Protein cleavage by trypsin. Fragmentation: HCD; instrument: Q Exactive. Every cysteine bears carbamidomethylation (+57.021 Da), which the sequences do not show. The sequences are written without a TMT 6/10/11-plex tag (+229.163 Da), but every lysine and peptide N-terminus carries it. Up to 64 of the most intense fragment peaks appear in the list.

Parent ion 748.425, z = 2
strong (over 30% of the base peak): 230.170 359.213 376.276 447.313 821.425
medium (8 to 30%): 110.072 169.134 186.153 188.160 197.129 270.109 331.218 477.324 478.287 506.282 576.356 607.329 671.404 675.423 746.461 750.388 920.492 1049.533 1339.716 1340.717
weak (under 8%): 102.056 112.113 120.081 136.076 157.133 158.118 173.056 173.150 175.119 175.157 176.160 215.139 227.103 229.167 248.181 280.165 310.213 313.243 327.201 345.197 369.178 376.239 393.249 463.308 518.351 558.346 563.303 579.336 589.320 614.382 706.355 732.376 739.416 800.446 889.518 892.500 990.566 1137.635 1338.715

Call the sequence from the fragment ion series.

A precursor at m/z 748.425 with charge 2+ means a neutral mass of 1494.835 Da.

The y series goes from the C-terminus, and its starting value is water plus a proton (19.018):
y1 376.276: +357.258 = K(+229.16)
y2 447.313: +71.037 = A
y3 576.356: +129.043 = E
y4 675.423: +99.067 = V
y5 746.461: +71.038 = A
y6 889.518: +143.057 = E(+14.02)
y7 990.566: +101.048 = T
y8 1137.635: +147.069 = F
MH+ minus the last y ion: 358.21 = E with the terminal +229.16

b ladder as read from the N-terminus, with a proton (1.007) as the base:
b1 359.213: +358.206 = E with the terminal +229.16
b2 506.282: +147.069 = F
b3 607.329: +101.047 = T
b4 750.388: +143.059 = E(+14.02)
b5 821.425: +71.037 = A
b6 920.492: +99.067 = V
b7 1049.533: +129.041 = E
Whole peptide (MH+, less water) minus the last b ion: 428.30 = a gap that may be A + K(+229.16) (this step gives no order)

The spectrum is assigned to EFTE[Methyl]AVEAK, calculated mass 1494.834 Da.

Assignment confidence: 90%
Annotated peaks: 376.276 = y1 | 447.313 = y2 | 576.356 = y3 | 675.423 = y4 | 746.461 = y5 | 889.518 = y6 | 990.566 = y7 | 1137.635 = y8 | 359.213 = b1 | 506.282 = b2 | 607.329 = b3 | 750.388 = b4 | 821.425 = b5 | 920.492 = b6 | 1049.533 = b7 | 558.346 = y3-18 | 589.320 = b3-18 | 732.376 = b4-18 | 331.218 = a1 | 478.287 = a2 | 579.336 = a3 | 892.500 = a6 | 739.416 = precursor-18^2 | 102.056 = imm E | 120.081 = imm F | 230.170 = whole tag